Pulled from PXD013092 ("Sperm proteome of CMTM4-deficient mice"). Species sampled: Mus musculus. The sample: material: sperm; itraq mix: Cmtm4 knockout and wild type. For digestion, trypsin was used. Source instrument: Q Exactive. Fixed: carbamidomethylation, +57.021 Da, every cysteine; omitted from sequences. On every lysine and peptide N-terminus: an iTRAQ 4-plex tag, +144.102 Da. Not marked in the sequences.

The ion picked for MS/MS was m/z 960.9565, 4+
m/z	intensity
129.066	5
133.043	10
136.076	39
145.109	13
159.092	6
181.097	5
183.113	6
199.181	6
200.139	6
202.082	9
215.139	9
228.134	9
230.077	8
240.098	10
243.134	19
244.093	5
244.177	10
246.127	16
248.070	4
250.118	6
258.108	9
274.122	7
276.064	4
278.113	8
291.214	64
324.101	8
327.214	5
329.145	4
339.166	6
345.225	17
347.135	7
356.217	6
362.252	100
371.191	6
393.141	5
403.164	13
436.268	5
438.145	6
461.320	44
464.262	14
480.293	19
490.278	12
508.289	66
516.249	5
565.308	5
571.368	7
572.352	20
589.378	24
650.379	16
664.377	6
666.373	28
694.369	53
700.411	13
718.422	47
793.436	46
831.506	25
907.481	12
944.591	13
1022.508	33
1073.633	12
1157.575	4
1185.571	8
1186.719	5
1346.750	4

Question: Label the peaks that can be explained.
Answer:
ion	m/z
Imm-C(cam)	133.043
Imm-Y	136.076
cleaved tag	145.109
Imm-W	159.092
int(NL-CO)	200.139
int(NS)	202.082
int(IE-CO)	215.139
int(NL)	228.134
int(ND)	230.077
int(EQ-H2O)	240.098
int(IE)	243.134
int(DQ)	244.093
b1	244.177
int(CI-CO)	246.127
int(SC)	248.070
int(YN-CO)	250.118
int(EQ)	258.108
int(CI)	274.122
int(CD)	276.064
int(YN)	278.113
y1	291.214
int(YC)	324.101
b2-H2O	327.214
int(VND)	329.145
b2	345.225
int(IEL)	356.217
y2	362.252
int(IEQ)	371.191
int(NDY)	393.141
int(CIE)	403.164
int(NYC)	438.145
y3	461.320
a3	480.293
b3-H2O	490.278
b3	508.289
int(CIEL)	516.249
y4-H2O	571.368
y4-NH3	572.352
y4	589.378
a4	666.373
b4	694.369
y5-H2O	700.411
y5	718.422
b5	793.436
y6	831.506
b6	907.481
y7	944.591
b7	1022.508
y8	1073.633
a8	1157.575
b8	1185.571
y9	1186.719
y10	1346.750

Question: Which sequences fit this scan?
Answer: VTYWVNDYNSNSCDQNLNYCIELIEQVAK
Est. probability: 99%

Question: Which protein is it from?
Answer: Mitochondria-eating protein (Spata18, Q0P557), residues 21 to 49.

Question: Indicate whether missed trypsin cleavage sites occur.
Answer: The peptide contains none.

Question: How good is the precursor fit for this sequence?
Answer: By calculation the m/z is 960.9576, which means an error of -1.2 ppm.

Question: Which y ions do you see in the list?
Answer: y1, y2, y3, y4, y5, y6, y7, y8, y9 and y10.